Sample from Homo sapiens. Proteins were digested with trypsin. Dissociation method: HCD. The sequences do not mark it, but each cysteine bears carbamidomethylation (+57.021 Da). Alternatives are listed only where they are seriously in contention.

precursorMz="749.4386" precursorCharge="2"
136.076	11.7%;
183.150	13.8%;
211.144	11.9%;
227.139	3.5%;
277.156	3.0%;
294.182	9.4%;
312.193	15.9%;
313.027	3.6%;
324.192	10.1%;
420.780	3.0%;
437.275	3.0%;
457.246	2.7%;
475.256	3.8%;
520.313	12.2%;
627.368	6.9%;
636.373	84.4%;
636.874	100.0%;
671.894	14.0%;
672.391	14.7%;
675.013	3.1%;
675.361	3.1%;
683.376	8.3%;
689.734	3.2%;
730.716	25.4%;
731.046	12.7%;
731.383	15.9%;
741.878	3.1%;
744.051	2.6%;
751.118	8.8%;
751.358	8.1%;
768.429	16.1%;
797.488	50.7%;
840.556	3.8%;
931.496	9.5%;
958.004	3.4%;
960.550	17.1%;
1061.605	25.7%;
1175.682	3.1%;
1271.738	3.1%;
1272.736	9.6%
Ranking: {"[+42.0106]-LAPITYPQGLALAK": "highly likely, 90%"}
Elemental formula: C71H116N16O19
Matched intensity: 75%
Cleavages seen: 6 of 13
Protein: Ras-related C3 botulinum toxin substrate 2 (RAC2, P15153)
Location: 134-147
What each peak is: [(136.076, "imm(Y)"), (183.150, "internal PI-CO"), (211.144, "internal PI"), (227.139, "b2"), (294.182, "internal PIT-H2O"), (312.193, "internal PIT"), (324.192, "b3"), (437.275, "b4"), (475.256, "internal PITY"), (520.313, "b5-H2O"), (627.368, "y12-H2O++"), (636.373, "y12++"), (636.874, "y12++ 13C"), (671.894, "y13++"), (672.391, "y13++ 13C"), (683.376, "b6-H2O"), (797.488, "y8"), (960.550, "y9"), (1061.605, "y10"), (1271.738, "y12")]